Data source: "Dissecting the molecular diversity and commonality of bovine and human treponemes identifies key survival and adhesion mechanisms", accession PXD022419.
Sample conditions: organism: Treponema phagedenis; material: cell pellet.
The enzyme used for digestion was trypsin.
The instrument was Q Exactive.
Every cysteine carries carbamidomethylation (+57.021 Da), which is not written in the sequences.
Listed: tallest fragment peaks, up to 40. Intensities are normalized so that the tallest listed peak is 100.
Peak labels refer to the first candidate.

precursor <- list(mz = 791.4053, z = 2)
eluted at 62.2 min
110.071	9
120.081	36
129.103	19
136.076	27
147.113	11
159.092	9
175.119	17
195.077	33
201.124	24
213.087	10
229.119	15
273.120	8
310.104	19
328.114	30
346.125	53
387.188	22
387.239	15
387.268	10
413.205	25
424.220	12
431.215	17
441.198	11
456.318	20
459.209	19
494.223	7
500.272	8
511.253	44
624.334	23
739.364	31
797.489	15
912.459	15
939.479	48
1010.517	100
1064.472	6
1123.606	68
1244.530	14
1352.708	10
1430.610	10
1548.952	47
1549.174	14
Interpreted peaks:
m/z 147.113: y1 +K
m/z 424.220: y3 +NY
m/z 511.253: y4 +S
m/z 624.334: y5 +I
m/z 739.364: y6 +D
m/z 939.479: y8 +SI
m/z 1010.517: y9 +A
m/z 1123.606: y10 +I
m/z 346.125: b3 +ETD
m/z 459.209: b4 +I
m/z 129.103: y1-H2O
m/z 494.223: y4-NH3
m/z 213.087: b2-H2O
m/z 328.114: b3-H2O
m/z 441.198: b4-H2O
m/z 431.215: a4
m/z 201.124: internal SI
m/z 229.119: internal DI
m/z 387.188: internal ASID
m/z 136.076: immonium Y
Proposed sequence: ETDIIASIDISNYK
Confidence: 99%
Chemical formula: C69H112N16O26
Mass error: +1.7 ppm
Matched intensity: 63%
Cleavages seen: 9 of 13
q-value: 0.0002
Source protein: YbbR-like domain-containing protein (FUT82_13525, A0A0B7GU25)
Observed mass: 1580.796 Da